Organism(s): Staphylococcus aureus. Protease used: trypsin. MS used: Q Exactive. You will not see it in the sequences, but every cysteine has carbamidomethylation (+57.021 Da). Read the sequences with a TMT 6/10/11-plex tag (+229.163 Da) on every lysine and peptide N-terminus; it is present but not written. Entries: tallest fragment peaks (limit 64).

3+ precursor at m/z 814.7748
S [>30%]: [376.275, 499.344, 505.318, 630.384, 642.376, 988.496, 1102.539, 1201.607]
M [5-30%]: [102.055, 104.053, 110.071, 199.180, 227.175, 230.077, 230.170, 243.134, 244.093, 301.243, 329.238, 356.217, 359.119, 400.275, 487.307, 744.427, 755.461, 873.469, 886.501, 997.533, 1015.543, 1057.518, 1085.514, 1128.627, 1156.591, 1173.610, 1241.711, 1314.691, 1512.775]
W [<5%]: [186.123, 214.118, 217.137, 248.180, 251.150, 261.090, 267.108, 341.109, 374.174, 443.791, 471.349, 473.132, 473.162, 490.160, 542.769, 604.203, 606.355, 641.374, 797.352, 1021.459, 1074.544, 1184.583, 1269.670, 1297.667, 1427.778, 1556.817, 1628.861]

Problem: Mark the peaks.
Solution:
376.275: y1
505.318: y2
642.376: y3
755.461: y4
886.501: y5
1015.543: y6
1128.627: y7
1241.711: y8
329.238: b1
400.275: b2
499.344: b3
630.384: b4
744.427: b5
873.469: b6
988.496: b7
1102.539: b8
1201.607: b9
1314.691: b10
1427.778: b11
1556.817: b12
487.307: y2-H2O
997.533: y6-H2O
1085.514: b8-NH3
1184.583: b9-NH3
1297.667: b10-NH3
301.243: a1
471.349: a3
1074.544: a8
1173.610: a9
186.123: NV-CO internal
199.180: II-CO internal
214.118: NV internal
227.175: II internal
230.077: DN internal
243.134: IE internal
244.093: NE internal
251.150: IH internal
261.090: EM internal
267.108: HE internal
341.109: NED-H2O internal
356.217: IIE internal
359.119: NED internal
374.174: IEM internal
473.162: NEDN internal
490.160: MNED internal
102.055: imm(E)
104.053: imm(M)
110.071: imm(H)
230.170: tag ion

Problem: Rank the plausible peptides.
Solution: VAVMNEDNVIIEMIHEK (very high)